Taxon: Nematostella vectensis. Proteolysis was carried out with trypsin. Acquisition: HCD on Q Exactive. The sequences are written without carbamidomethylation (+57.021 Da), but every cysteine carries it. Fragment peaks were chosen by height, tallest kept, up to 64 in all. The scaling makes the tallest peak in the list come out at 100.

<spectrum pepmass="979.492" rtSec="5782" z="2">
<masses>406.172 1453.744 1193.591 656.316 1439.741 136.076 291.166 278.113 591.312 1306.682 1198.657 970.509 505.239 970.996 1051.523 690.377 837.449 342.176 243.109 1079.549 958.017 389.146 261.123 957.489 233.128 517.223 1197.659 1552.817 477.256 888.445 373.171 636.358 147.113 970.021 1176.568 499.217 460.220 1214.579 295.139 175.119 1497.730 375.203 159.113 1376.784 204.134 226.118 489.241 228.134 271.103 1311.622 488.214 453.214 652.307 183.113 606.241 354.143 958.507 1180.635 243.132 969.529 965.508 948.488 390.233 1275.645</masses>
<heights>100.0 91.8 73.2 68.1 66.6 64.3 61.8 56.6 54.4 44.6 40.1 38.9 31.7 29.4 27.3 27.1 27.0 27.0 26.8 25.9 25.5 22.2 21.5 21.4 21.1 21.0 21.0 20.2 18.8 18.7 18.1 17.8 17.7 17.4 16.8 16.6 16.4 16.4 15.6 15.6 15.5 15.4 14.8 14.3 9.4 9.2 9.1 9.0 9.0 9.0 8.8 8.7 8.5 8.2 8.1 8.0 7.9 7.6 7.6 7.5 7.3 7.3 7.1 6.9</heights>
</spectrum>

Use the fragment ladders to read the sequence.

Since the precursor at m/z 979.492 has charge 2+, its neutral mass is 1956.969 Da.

Start at 19.018 (water plus a proton) and follow the y series from the C-terminus:
y1 147.113: +128.095 = K
y2 204.134: +57.021 = G
y3 291.166: +87.032 = S
y4 390.233: +99.067 = V
y6 591.312: +201.079 = maybe N + S; order not shown
y7 690.377: +99.065 = V
y8 837.449: +147.072 = F
y9 965.508: +128.059 = Q
y10 1079.549: +114.041 = N
y11 1193.591: +114.042 = N
y12 1306.682: +113.091 = L/I
y13 1453.744: +147.062 = F
y14 1552.817: +99.073 = V
How far from the last y ion to MH+? 405.16 = a gap, left open

b series, reading in from the N-terminus, initial value a proton (1.007):
b2 278.113: +277.106 = maybe N + Y; order not shown
b3 406.172: +128.059 = Q
b4 505.239: +99.067 = V
b5 652.307: +147.068 = F

Putting the steps together: <277.106>QVFLNNQFV<201.079>VSGK. This is not a full sequence. L is written for L/I.

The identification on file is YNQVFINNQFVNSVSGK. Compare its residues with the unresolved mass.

YN weighs 277.106, for the gap of 277.106.
NS weighs 201.075, for the gap of 201.079.
Calculated mass 1956.969 Da; observed 1956.969 Da.

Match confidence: very high, 99%
Fragment annotation:
m/z 136.08: Imm-Y
m/z 147.11: y1
m/z 204.13: y2
m/z 228.13: internal-QV
m/z 243.11: internal-NQ
m/z 278.11: b2
m/z 291.17: y3
m/z 342.18: internal-NQV
m/z 375.20: internal-QVF
m/z 389.15: b3-NH3
m/z 390.23: y4
m/z 406.17: b3
m/z 488.21: b4-NH3
m/z 505.24: b4
m/z 591.31: y6
m/z 652.31: b5
m/z 690.38: y7
m/z 837.45: y8
m/z 948.49: y9-NH3
m/z 965.51: y9
m/z 1079.55: y10
m/z 1176.57: y11-NH3
m/z 1193.59: y11
m/z 1306.68: y12
m/z 1453.74: y13
m/z 1552.82: y14